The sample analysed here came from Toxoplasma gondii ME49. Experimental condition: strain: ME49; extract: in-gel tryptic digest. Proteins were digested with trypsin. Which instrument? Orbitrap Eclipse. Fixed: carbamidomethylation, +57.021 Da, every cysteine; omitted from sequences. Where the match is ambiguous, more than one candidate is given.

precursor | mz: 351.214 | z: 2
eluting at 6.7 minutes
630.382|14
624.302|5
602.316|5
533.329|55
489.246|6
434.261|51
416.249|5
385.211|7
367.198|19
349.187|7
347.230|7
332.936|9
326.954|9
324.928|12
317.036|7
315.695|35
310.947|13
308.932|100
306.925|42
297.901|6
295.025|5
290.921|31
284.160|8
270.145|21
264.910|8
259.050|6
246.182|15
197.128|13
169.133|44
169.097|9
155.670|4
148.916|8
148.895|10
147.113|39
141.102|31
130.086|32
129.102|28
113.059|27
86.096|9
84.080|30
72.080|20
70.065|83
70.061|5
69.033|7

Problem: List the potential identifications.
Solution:
* APVSTVK: 0.99

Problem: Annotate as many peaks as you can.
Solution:
ion	m/z
imm. P	70.065
y5	533.329
y4	434.261
internal-PV-28	169.133
y1	147.113
y6(2+)	315.695
y1-17	130.086
a2	141.102
imm. K-17	84.080
y1-18	129.102
imm. V	72.080
y2	246.182
y6	630.382
internal-PV	197.128
b2	169.097
internal-PVS	284.160
y3	347.230
internal-PVST	385.211
y4-18	416.249

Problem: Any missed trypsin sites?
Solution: No missed cleavages.

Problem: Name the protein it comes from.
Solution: Ribosomal protein RPL32 (RPL32, A0A125YTP4), residues 2 to 8.

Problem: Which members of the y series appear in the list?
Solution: y1, y2, y3, y4, y5 and y6.